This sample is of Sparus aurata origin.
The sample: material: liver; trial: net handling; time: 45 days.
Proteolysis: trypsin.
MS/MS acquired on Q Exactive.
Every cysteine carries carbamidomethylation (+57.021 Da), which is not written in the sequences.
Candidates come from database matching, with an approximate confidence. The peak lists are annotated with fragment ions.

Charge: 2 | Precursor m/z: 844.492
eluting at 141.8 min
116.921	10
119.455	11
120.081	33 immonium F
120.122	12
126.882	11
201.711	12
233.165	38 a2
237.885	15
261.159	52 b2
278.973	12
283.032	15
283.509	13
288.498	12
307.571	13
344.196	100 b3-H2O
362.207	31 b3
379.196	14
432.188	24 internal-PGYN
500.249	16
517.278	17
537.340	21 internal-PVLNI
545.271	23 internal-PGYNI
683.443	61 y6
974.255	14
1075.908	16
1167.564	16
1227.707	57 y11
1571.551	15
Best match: IFTVPGYNIPVLNIK, 90%
Modified residues: none; Molecular formula: C82H130N18O20; Calculated monoisotopic mass: 1686.9709 Da; Cleavages seen: 4 of 14; Residues the ladder does not order: I1-F2, P5-I9, P10-K15